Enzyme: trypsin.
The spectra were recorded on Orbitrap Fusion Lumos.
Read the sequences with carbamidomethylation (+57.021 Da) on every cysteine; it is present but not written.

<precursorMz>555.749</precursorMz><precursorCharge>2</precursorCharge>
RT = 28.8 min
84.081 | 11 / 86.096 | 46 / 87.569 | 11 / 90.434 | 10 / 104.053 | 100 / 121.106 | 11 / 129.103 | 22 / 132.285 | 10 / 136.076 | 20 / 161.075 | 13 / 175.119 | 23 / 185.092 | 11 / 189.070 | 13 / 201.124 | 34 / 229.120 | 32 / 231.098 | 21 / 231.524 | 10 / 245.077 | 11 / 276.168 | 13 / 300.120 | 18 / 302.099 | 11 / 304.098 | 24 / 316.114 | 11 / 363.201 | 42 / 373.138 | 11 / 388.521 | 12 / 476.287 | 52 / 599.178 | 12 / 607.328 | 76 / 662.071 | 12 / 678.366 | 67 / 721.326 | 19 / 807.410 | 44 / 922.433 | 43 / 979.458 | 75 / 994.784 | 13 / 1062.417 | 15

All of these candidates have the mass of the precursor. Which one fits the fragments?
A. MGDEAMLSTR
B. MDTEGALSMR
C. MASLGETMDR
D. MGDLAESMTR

A, MGDEAMLSTR. Matched ions (b and y): 11 for A, 2 for B, 2 for C and 7 for D.

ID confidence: very strong
Assignments:
y1	175.119
y2	276.168
y3	363.201
y4	476.287
y5	607.328
y6	678.366
y7	807.410
y8	922.433
y9	979.458
b2	189.070
b3	304.098
a2	161.075
int LS	201.124
int DE	245.077
int GDE	302.099
int DEA	316.114
int GDEA	373.138
Imm-L/I	86.096
Imm-M	104.053